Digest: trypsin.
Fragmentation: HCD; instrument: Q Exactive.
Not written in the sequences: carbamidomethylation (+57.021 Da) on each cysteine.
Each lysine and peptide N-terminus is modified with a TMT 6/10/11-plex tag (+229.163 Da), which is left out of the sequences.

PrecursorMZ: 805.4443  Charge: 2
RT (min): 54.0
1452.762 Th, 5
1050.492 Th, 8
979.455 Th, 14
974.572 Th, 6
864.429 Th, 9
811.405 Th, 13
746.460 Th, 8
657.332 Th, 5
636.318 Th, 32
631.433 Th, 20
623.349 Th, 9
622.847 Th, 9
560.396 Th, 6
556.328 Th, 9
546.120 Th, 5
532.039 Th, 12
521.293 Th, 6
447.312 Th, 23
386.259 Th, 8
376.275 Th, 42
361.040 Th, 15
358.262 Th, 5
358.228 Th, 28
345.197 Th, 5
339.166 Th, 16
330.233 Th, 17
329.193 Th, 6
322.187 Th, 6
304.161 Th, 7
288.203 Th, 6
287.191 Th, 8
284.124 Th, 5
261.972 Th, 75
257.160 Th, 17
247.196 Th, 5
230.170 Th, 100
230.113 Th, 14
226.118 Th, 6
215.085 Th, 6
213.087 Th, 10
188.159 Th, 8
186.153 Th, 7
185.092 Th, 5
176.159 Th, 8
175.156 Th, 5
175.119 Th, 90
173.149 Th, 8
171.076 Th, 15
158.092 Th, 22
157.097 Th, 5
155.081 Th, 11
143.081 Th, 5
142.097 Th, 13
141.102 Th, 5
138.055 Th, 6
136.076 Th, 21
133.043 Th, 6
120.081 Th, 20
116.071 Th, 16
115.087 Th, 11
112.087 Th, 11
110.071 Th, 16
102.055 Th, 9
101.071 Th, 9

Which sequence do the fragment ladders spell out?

The precursor is at m/z 805.4443, its charge is 2+, and its neutral mass is 1608.874 Da.

Here is the y series, read from the C-terminus and starting from water plus a proton (19.018):
y1 376.275: +357.257 = K(+229.16)
y2 447.312: +71.037 = A
y3 560.396: +113.084 = L/I
y4 631.433: +71.037 = A
y5 746.460: +115.027 = D
y7 974.572: +228.112 = tentatively D + L/I, or E + V, or M + P, order unknown
From the last y ion up to MH+: 635.31 = an open gap

b fragments, read from the N-terminus, starting with one proton (1.007):
b1 358.228: +357.221 = Q with the terminal +229.16
b2 521.293: +163.065 = Y
b3 636.318: +115.025 = D
b5 864.429: +228.111 = tentatively D + L/I, or E + V, or M + P, order unknown
b6 979.455: +115.026 = D
b7 1050.492: +71.037 = A
MH+ - H2O - last b ion: 541.38 = an open gap

Putting the steps together: QYD[gap 228.111]DALAK. This is not a full sequence. L stands for leucine or isoleucine, which have the same mass.

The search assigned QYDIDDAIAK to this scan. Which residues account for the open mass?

ID weighs 228.111, for the gap of 228.111.
Total: 1608.876 Da calculated, 1608.874 Da from the precursor.

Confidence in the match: 99%
Explained peaks:
m/z 101.071: imm Q
m/z 136.076: imm Y
m/z 230.170: cleaved tag
m/z 330.233: a1
m/z 358.228: b1
m/z 358.262: y1-H2O
m/z 376.275: y1
m/z 447.312: y2
m/z 521.293: b2
m/z 560.396: y3
m/z 631.433: y4
m/z 636.318: b3
m/z 746.460: y5
m/z 864.429: b5
m/z 974.572: y7
m/z 979.455: b6
m/z 1050.492: b7